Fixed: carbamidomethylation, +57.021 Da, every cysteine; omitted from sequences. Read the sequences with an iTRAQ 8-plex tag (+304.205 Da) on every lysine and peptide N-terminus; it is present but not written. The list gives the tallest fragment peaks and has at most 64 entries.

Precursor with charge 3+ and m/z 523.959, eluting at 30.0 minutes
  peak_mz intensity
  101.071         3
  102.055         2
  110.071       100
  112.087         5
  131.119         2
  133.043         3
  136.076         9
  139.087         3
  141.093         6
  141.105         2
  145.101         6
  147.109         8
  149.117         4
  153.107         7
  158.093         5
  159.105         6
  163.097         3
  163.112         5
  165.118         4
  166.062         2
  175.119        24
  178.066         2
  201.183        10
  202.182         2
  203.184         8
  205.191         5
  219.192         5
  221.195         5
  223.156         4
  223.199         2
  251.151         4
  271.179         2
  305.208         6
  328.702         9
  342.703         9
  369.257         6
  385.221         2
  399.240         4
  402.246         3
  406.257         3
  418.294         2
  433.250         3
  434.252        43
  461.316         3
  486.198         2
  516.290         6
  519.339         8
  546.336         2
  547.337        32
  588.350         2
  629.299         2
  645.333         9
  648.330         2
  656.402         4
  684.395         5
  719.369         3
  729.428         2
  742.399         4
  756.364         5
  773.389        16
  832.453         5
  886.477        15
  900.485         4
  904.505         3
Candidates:
  ELHLQENNIR (99%)
Elemental formula: C60[13C]7H112N21[15N]O21 | Monoisotopic mass: 1568.8578 Da | Share of listed intensity explained: 65% | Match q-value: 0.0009
Peak assignments: 101.071 Q immonium, 102.055 E immonium, 110.071 H immonium, 112.087 R-NH3 immonium, 158.093 y1-NH3, 175.119 y1, 223.156 internal-LH-CO, 251.151 internal-LH, 271.179 y2-NH3, 342.703 b3^2, 385.221 y3-NH3, 399.240 b4^2, 402.246 y3, 406.257 a1, 434.252 b1, 486.198 internal-QENN, 516.290 y4, 519.339 a2, 547.337 b2, 645.333 y5, 656.402 a3, 684.395 b3, 756.364 y6-NH3, 773.389 y6, 886.477 y7

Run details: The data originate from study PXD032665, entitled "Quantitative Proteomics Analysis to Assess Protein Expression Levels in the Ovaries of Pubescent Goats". Taxon: Capra hircus. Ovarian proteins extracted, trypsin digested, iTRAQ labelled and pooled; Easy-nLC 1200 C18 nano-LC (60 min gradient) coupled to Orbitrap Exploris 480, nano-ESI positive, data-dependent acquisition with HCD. Sample details: strain: Anhui white goat; material: ovary; itraq mix: prepubertal and pubertal ovaries. Digestion was done with trypsin.